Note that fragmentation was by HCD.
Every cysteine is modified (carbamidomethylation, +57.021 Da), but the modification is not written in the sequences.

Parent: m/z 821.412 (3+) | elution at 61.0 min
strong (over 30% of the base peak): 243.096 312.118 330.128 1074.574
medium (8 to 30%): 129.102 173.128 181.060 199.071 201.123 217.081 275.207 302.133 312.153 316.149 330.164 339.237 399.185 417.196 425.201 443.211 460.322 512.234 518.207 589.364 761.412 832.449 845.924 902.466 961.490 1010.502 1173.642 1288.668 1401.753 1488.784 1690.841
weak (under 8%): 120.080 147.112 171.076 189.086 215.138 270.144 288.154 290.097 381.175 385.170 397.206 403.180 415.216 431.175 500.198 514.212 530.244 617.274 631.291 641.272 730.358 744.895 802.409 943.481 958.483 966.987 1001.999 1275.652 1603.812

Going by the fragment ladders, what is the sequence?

The neutral mass calculated from the precursor m/z 821.412 and charge 3+ is 2461.214 Da.

We read the y series from the C-terminus, starting from water plus a proton (19.018):
y1 147.112: +128.094 = K
y2 275.207: +128.095 = K
y4 460.322: +185.115 = a gap consistent with G + K
y5 589.364: +129.042 = E
y7 761.412: +172.048 = a gap consistent with D + G
y8 832.449: +71.037 = A
y9 961.490: +129.041 = E
y10 1074.574: +113.084 = L/I
y11 1173.642: +99.068 = V
y12 1288.668: +115.026 = D
y13 1401.753: +113.085 = L/I
y14 1488.784: +87.031 = S
y15 1603.812: +115.028 = D
y16 1690.841: +87.029 = S
Remainder from the last y ion to MH+: 771.38 = a gap that this step does not resolve

From the N-terminus, the b series, with one proton (1.007) as its origin:
b2 243.096: +242.089 = a gap consistent with N + Q
b3 330.128: +87.032 = S
b4 443.211: +113.083 = L/I
b5 530.244: +87.033 = S

Given the precursor mass, the b ion at 530.244 and the y ion at 1690.841 break bonds that are 242.14 apart: a gap consistent with E + L/I, or K + N

Together the steps give [242.089]SLS[242.14]SDSLDVLEA[172.048]E[185.115]KK, with each open stretch written as its mass. L is written for L/I.

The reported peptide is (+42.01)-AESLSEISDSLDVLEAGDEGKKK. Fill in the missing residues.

(+42.01)-AE weighs 242.090, for the gap of 242.089.
EI weighs 242.127, for the gap of 242.14.
GD weighs 172.048, for the gap of 172.048.
GK weighs 185.116, for the gap of 185.115.
Its calculated mass is 2461.207 Da, and the precursor gives 2461.214.

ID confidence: 0.99
Annotated peaks: y1-H2O 129.102, y1 147.112, SL-CO internal 173.128, ES-CO internal 189.086, ES-H2O internal 199.071, SL internal 201.123, ES internal 217.081, b2 243.096, SLS-H2O internal 270.144, y2 275.207, SLS internal 288.154, SDS internal 290.097, a3 302.133, b3-H2O 312.118, ESL-H2O internal 312.153, ISD internal 316.149, b3 330.128, ESL internal 330.164, ISDS internal 403.180, a4 415.216, ESLS internal 417.196, b4-H2O 425.201, DSLD internal 431.175, b4 443.211, y4 460.322, b5-H2O 512.234, b5 530.244, y5 589.364, b6-H2O 641.272, y14²⁺ 744.895, y7 761.412, y15²⁺ 802.409, y8 832.449, y16²⁺ 845.924, y17²⁺ 902.466, y9-H2O 943.481, y18-NH3²⁺ 958.483, y9 961.490, y18²⁺ 966.987, y19-NH3²⁺ 1001.999, y19²⁺ 1010.502, y10 1074.574, y11 1173.642, y12 1288.668, y13 1401.753, y14 1488.784, y15 1603.812, y16 1690.841